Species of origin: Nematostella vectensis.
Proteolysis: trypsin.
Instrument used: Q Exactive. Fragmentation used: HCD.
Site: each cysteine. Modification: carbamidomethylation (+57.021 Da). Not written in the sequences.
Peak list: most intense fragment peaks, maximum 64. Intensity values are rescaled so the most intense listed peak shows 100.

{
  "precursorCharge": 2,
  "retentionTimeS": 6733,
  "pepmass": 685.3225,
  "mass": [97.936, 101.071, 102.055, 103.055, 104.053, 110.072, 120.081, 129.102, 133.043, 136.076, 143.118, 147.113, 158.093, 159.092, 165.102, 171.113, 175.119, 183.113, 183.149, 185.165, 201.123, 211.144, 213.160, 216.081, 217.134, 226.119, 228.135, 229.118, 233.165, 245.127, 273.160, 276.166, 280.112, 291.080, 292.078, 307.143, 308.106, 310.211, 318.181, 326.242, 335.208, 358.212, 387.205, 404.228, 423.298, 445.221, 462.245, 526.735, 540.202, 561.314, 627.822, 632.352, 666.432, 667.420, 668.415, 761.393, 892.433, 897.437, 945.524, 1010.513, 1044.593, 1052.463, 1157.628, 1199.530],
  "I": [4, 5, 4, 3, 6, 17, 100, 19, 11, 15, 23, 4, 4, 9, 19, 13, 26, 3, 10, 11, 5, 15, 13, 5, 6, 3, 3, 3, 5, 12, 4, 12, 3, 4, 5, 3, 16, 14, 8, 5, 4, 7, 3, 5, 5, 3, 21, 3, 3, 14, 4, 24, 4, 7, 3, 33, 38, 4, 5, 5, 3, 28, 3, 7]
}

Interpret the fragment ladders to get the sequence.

The uncharged mass of the precursor at m/z 685.3225 (2+) is 1368.630 Da.

Start at 19.018 (water plus a proton) and follow the y series from the C-terminus:
y1 175.119: +156.101 = R
y2 276.166: +101.047 = T
y3 462.245: +186.079 = W
y4 561.314: +99.069 = V
y5 632.352: +71.038 = A
y6 761.393: +129.041 = E
y7 892.433: +131.040 = M
y8 1052.463: +160.030 = C(+57.02)
y9 1199.530: +147.067 = F
Interval from the last y ion to the full peptide (MH+): 170.11 = maybe A + V, or G + L/I; order not shown

b series from the N-terminal end, starting value H+ (1.007):
b2 171.113: +170.106 = maybe A + V, or G + L/I; order not shown
b3 318.181: +147.068 = F

That gives {170.106}FCMEAVWTR; these steps do not settle the rest.

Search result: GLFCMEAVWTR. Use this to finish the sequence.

170.106 = GL (calculated 170.106)
Total: 1368.632 Da calculated, 1368.630 Da from the precursor.

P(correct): 0.99
Peak annotations: y(1) at 175.119 | y(2) at 276.166 | y(3) at 462.245 | y(4) at 561.314 | y(5) at 632.352 | y(6) at 761.393 | y(7) at 892.433 | y(8) at 1052.463 | y(8)^2 at 526.735 | y(9) at 1199.530 | b(2) at 171.113 | b(3) at 318.181 | y(1)-NH3 at 158.093 | y(3)-NH3 at 445.221 | a(2) at 143.118 | internal FC-CO at 280.112 | internal CM at 292.078 | internal FC at 308.106 | internal VWT at 387.205 | E immonium at 102.055 | M immonium at 104.053 | F immonium at 120.081 | C(cam) immonium at 133.043 | W immonium at 159.092